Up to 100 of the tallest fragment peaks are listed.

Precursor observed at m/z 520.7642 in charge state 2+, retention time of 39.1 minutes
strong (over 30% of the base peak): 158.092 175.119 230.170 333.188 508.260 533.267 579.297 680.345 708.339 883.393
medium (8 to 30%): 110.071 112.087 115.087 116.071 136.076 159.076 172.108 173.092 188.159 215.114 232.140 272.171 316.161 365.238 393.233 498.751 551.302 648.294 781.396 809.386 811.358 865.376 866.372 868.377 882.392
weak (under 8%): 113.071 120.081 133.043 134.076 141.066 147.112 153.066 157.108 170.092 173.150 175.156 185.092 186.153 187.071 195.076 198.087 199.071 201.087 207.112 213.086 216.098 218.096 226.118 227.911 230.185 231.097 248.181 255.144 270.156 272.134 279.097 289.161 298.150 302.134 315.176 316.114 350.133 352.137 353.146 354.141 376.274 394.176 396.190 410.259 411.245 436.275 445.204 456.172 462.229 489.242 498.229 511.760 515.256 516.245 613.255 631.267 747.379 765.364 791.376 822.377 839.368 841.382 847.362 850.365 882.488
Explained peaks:
- 175.119: y1 +R
- 232.140: y2 +G
- 333.188: y3 +T
- 462.229: y4 +E
- 533.267: y5 +A
- 648.294: y6 +D
- 393.233: b1 +[TMT6plex]-Y
- 508.260: b2 +D
- 579.297: b3 +A
- 708.339: b4 +E
- 809.386: b5 +T
- 157.108: y1-H2O
- 158.092: y1-NH3
- 215.114: y2-NH3
- 315.176: y3-H2O
- 316.161: y3-NH3
- 445.204: y4-NH3
- 515.256: y5-H2O
- 516.245: y5-NH3
- 631.267: y6-NH3
- 791.376: b5-H2O
- 365.238: a1
- 551.302: a3
- 680.345: a4
- 781.396: a5
- 511.760: prec-H2O^2+
- 141.066: internal TG-H2O
- 159.076: internal TG
- 173.092: internal AE-CO
- 187.071: internal DA
- 201.087: internal AE
- 213.086: internal ET-H2O
- 231.097: internal ET
- 302.134: internal AET
- 316.114: internal DAE
- 112.087: immonium R-NH3
- 136.076: immonium Y
- 230.170: tag ion
Top hit: [TMT6plex]-YDAETGR, 99%
Mods: a TMT 6/10/11-plex tag on the N-terminus
Chemical formula: C41[13C]4H70N11[15N]O16
Mass error: +0.1 ppm
Backbone bonds with an ion: 6 of 6
Residues whose order the peaks leave open: none

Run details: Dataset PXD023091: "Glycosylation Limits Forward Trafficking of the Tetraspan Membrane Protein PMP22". Organism(s): Homo sapiens. Experimental condition: strain: HEK293; material: cell lysate; treatment: anti-myc co-immunoprecipitation (PMP22 bait); extract: anti-myc immunoprecipitate; method: TMT 6-plex, MudPIT LC-MS/MS. The proteins had been digested by trypsin. The fragmentation method was HCD.